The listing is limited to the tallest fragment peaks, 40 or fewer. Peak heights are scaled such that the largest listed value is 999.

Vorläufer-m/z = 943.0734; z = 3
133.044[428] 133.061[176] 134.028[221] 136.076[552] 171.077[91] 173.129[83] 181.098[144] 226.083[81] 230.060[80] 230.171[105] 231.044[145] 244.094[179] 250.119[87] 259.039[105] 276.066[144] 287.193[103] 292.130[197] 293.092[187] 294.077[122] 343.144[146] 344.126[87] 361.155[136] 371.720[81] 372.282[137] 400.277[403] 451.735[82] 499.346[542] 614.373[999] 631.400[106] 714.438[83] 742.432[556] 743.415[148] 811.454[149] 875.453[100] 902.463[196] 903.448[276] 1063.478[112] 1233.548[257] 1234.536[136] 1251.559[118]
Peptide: (+229.16)-GIVDQ(+0.98)C(+57.02)C(+57.02)TSIC(+57.02)SLYQLENYC(+57.02)N
Chance of being right: 60%
Lower-ranked matches: (+229.16)-GIVDQC(+57.02)C(+57.02)TSIC(+57.02)SLYQLEN(+0.98)YC(+57.02)N (10%); (+229.16)-GIVDQC(+57.02)C(+57.02)TSIC(+57.02)SLYQLENYC(+57.02)N(+0.98) (5%); another sequence or form (25%)
Neutral mass: 2826.198 Da
Ions assigned for the leading candidate: imm(C(cam)) (133.044); y1 (133.061); imm(Y) (136.076); int. EN-H2O (226.083); whole tag (230.171); int. EN (244.094); y2-NH3 (276.066); b1 (287.193); int. YQ (292.130); y2 (293.092); int. SIC(+57.02)-H2O (343.144); int. SIC(+57.02) (361.155); a2 (372.282); b2 (400.277); b3 (499.346); b4 (614.373); b5 (743.415); a6 (875.453); b6 (903.448); b7 (1063.478); b9-H2O (1233.548); b9-NH3 (1234.536); b9 (1251.559)

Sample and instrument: Sample origin: Mus musculus. The sample: strain: C57BL/6J; material: pancreatic islets.